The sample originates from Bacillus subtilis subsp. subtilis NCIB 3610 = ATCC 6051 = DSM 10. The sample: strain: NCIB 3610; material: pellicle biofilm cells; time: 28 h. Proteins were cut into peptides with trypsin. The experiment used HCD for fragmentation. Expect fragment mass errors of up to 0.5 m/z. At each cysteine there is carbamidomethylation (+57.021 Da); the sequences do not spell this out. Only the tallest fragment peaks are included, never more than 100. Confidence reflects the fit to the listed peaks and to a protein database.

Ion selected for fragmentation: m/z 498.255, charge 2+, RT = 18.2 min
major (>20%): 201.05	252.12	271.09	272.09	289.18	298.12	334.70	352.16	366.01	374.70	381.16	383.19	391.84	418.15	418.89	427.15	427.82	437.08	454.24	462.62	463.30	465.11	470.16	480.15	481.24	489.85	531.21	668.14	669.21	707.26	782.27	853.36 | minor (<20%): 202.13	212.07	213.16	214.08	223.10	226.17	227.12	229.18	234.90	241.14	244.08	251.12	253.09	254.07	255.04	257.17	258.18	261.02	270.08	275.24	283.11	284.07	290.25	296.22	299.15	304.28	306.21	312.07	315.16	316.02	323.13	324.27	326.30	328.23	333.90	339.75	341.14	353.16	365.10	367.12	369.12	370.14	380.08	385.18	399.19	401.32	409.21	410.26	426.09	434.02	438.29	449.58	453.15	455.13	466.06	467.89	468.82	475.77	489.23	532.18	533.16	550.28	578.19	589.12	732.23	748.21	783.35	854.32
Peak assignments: 531.21 is y4 | 427.15 is y7++ | 418.15 is y3 | 668.14 is y5 | 289.18 is y2 | 334.70 is y5++ | 462.62 is y8++ | 391.84 is y6++ | 853.36 is y7 | 465.11 is b5 | 782.27 is y6 | 272.09 is y2-NH3 | 707.26 is b7 | 669.21 is y5 iso1 | 271.09 is y2-H2O | 214.08 is b3 | 532.18 is y4 iso1 | 489.23 is precursor-H2O++ | 783.35 is y6 iso1 | 854.32 is y7 iso1 | 578.19 is b6 | 466.06 is b5 iso1
Call: AAANHIENR
Estimated probability: 99%
Alternative assignments: none
Molecular formula: C40H66N16O14
Share of listed intensity explained: 39%
Backbone bonds with an ion: 7 of 8
Residues whose order the peaks leave open: N8-R9